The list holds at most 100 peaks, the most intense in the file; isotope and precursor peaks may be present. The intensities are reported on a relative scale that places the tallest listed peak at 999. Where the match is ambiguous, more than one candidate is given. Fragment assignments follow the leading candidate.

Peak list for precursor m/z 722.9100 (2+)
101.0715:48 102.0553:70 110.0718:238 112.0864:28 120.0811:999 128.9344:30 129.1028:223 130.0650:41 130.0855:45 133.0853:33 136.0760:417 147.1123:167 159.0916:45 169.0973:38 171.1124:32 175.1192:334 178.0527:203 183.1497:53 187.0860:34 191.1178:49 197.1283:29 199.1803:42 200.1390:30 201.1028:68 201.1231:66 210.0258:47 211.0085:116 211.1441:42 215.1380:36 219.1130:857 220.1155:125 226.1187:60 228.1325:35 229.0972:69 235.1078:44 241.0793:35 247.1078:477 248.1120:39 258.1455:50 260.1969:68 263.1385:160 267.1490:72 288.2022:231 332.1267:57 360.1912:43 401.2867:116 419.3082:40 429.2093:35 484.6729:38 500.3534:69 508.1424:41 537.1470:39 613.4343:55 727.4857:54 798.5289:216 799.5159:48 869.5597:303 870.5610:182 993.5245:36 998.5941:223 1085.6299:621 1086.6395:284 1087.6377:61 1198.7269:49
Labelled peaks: 175.1192 y1 | 288.2022 y2 | 401.2867 y3 | 500.3534 y4 | 613.4343 y5 | 727.4857 y6 | 798.5289 y7 | 869.5597 y8 | 998.5941 y9 | 1085.6299 y10 | 1198.7269 y11 | 247.1078 b2 | 360.1912 b3 | 229.0972 b2-H2O | 429.2093 b4-H2O | 219.1130 a2 | 200.1390 int NL-CO | 201.1231 int IS | 228.1325 int NL | 102.0553 imm. E | 112.0864 imm. R-NH3 | 120.0811 imm. F | 220.1155 a2 13C | 248.1120 b2 13C | 870.5610 y8 13C | 1086.6395 y10 13C | 1087.6377 y10 13C2
Candidate: [Acetyl]-GFISEAANLVLLR - 0.99
Chemical formula: C66H109N17O19; Intensity explained: 66%; Source protein: Ciliogenesis-associated TTC17-interacting protein (CATIP, Q7Z7H3)

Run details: Material from Homo sapiens was analysed. Recorded for this sample: material: ejaculated spermatozoa. Enzyme: trypsin. The spectra were recorded with HCD fragmentation.